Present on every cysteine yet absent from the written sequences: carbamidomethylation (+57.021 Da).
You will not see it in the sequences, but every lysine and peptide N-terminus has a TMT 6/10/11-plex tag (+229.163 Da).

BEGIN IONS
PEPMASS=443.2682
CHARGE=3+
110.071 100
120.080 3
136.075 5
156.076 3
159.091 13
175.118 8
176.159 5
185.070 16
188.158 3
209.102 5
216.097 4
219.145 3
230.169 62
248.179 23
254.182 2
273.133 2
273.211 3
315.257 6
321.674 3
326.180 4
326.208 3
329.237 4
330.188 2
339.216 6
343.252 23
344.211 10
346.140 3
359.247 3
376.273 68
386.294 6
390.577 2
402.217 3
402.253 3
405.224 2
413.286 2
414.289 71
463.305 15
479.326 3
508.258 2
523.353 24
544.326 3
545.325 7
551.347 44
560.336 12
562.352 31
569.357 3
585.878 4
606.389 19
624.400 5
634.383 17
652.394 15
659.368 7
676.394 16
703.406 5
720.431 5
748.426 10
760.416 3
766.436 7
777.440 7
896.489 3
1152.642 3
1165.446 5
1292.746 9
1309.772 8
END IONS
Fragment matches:
376.27: y1 +K
562.35: y2 +W
676.39: y3 +N
777.44: y4 +T
343.25: b1 +L
414.29: b2 +A
551.35: b3 +H
652.39: b4 +T
766.44: b5 +N
359.25: y1-NH3
545.33: y2-NH3
659.37: y3-NH3
330.19: y3-NH3^2
760.42: y4-NH3
896.49: y5-H2O
634.38: b4-H2O
748.43: b5-H2O
315.26: a1
386.29: a2
523.35: a3
624.40: a4
209.10: int AH
216.10: int TN
110.07: Imm-H
159.09: Imm-W
230.17: whole tag
Putative peptide: LAHTNWK [high]
Mods: only the fixed ones
Molecular formula: C56[13C]8H100N14[15N]2O14
Calculated monoisotopic mass: 1326.7814 Da
Mass error: +1.0 ppm
Cleavages seen: 6 of 6
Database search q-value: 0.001
Species: Nematostella vectensis
Neutral mass: 1326.783 Da

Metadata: The sample under study is from Nematostella vectensis. Peptides were produced with trypsin as the protease. Instrument of acquisition: Q Exactive.